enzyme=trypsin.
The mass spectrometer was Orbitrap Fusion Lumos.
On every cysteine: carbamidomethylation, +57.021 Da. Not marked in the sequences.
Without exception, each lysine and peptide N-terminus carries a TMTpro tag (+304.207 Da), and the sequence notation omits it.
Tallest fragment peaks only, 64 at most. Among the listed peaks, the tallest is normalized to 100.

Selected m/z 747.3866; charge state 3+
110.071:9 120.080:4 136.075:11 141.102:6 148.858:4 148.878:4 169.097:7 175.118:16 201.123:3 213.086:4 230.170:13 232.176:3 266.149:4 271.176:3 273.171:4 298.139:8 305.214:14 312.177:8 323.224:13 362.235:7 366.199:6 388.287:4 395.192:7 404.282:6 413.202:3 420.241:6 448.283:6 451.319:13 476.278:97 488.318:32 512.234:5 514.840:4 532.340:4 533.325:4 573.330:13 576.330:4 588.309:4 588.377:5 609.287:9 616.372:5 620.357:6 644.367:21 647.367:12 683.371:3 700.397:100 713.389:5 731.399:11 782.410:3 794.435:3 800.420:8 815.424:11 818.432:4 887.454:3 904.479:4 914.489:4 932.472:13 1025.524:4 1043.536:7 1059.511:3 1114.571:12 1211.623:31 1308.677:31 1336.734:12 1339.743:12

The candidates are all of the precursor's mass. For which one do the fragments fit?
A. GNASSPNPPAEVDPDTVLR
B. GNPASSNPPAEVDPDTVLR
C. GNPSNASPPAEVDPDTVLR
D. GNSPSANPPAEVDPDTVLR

The answer is B. Matched b and y ions: 13 for A, 16 for B, 13 for C and 13 for D.

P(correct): 99%
Fragment matches:
  141.102 int. PA-CO
  169.097 int. PA
  175.118 y1
  201.123 int. TV
  213.086 int. DP
  266.149 int. PPA
  271.176 y2-NH3
  298.139 int. PAE
  305.214 whole tag
  362.235 b1
  395.192 int. PPAE
  413.202 int. PDTV
  448.283 a2
  476.278 b2
  488.318 y4
  512.234 int. PAEVD
  573.330 b3
  609.287 int. PPAEVD
  616.372 a4
  644.367 b4
  683.371 y6-NH3
  700.397 y6
  713.389 b5-H2O
  731.399 b5
  800.420 b6-H2O
  815.424 y7
  818.432 b6
  904.479 a7
  914.489 y8
  932.472 b7
  1025.524 y9-H2O
  1043.536 y9
  1114.571 y10
  1211.623 y11
  1308.677 y12